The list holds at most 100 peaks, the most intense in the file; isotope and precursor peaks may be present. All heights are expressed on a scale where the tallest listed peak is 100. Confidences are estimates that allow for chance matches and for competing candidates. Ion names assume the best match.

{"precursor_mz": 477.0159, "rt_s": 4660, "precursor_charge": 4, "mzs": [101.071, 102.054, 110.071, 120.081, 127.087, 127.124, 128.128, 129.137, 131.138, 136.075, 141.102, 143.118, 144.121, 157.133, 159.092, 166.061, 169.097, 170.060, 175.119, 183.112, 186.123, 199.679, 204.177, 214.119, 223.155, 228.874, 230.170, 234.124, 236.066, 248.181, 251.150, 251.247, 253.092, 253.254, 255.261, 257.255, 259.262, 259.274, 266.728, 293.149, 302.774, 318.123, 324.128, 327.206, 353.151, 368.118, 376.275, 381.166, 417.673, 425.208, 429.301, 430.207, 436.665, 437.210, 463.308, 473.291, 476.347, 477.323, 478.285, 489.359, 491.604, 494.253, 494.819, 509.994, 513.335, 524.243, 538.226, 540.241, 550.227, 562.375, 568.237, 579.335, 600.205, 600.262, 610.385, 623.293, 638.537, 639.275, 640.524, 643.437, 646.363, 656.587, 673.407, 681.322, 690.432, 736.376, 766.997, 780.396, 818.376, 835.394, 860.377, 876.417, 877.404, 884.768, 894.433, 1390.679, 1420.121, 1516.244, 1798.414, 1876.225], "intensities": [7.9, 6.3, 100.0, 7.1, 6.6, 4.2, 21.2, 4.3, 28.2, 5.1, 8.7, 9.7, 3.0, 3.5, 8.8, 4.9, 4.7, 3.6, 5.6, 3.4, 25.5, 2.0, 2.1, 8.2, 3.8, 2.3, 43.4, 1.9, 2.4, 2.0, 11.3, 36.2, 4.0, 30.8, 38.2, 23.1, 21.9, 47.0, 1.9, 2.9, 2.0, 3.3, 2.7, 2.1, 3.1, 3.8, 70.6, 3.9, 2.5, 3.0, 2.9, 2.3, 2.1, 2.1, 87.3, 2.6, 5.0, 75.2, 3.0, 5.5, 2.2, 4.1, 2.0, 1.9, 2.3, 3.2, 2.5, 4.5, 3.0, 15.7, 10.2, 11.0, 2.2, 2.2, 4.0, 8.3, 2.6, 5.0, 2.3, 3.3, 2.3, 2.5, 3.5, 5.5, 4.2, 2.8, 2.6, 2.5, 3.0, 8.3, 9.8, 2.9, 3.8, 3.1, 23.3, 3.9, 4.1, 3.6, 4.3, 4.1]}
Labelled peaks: y1+ +K(tmt) 376.275, y2+ +S 463.308, y3+ +V 562.375, y4+ +Q 690.432, b2+ +NV 214.119, b3+ +L 327.206, b8+ 894.433, y2-H2O++ 223.155, y4-NH3+ 673.407, b6-H2O+ 646.363, b8-H2O+ 876.417, b8-NH3+ 877.404, a2+ 186.123, internal DHA 324.128, internal DDH 368.118, imm Q 101.071, imm H 110.071, cleaved tag 230.170, tag reporter 127.124, tag reporter 128.128, tag reporter 129.137, tag reporter 131.138
What it could be:
1. NVLHTVDDHAIQVSK(tmt) (99%)
Elemental formula: C80[13C]4H138N23[15N]O26
Theoretical neutral mass: 1904.0319 Da
Precursor error: +1.4 ppm
Bond coverage: 7 of 14
Protein match: Transglutaminase-like domain-containing protein (MGAL_10B086807, A0A8B6H439)
Observed mass: 1904.034 Da

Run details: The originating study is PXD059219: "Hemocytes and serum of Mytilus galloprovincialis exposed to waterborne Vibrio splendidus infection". The sample comes from Mytilus galloprovincialis. Recorded for this sample: run type: fraction series; material: hemocytes; tmt mix: 5 control and 5 Vibrio splendidus infected pools; fraction: high pH fraction 5. Digestion of the proteins employed trypsin. Spectra were acquired on LTQ Orbitrap Elite.